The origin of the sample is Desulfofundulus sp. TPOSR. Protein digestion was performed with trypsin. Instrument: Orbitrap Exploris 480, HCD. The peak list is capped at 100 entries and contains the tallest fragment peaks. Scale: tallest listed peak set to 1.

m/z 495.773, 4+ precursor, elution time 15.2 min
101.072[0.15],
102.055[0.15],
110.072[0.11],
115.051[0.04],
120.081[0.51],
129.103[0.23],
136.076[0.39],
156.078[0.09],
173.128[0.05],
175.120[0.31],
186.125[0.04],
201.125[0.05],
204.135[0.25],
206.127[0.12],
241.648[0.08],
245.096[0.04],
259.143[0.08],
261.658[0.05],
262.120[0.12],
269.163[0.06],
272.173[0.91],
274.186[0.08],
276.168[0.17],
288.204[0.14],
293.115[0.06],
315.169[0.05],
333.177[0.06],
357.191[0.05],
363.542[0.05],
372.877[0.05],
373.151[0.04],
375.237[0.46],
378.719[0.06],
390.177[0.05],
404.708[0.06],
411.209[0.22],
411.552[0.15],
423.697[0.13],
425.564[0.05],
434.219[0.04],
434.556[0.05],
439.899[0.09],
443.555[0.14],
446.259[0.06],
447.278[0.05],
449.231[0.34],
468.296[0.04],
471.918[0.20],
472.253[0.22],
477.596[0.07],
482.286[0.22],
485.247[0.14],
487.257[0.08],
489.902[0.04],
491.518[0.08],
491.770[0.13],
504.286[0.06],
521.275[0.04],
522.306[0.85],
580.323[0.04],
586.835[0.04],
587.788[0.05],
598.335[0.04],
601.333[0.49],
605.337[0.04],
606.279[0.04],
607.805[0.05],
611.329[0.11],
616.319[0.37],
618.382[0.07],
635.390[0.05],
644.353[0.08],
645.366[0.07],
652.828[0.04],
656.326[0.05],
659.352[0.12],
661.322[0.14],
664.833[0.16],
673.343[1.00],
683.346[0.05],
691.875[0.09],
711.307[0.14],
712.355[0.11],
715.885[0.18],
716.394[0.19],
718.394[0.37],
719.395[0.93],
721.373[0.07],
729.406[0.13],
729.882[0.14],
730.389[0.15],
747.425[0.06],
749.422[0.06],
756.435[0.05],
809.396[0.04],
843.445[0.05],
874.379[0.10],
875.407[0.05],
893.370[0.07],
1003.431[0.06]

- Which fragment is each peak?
    101.072 Q immonium
  102.055 E immonium
  110.072 H immonium
  120.081 F immonium
  175.120 y1
  259.143 y2-NH3
  261.658 y4++
  276.168 y2
  357.191 b3
  372.877 b9+++
  375.237 y3
  411.209 b10+++
  449.231 b11+++
  485.247 b4
  491.518 precursor-NH3++++
  491.770 precursor-NH3++++ iso1
  522.306 y4
  580.323 b5-H2O
  598.335 b5
  607.805 b10-NH3++
  616.319 b10++
  635.390 y5
  664.833 b11-NH3++
  673.343 b11++
  691.875 y11++
  721.373 b12-NH3++
  729.882 b12++
  730.389 b12++ iso1
  749.422 y6

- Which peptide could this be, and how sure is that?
  * RAEQLHRPQDNIFVTR, secure, 99%

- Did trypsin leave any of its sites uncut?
  Cleavage was missed after R1, for a total of 1.

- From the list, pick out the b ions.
  b3, b4, b5, b9, b10, b11 and b12.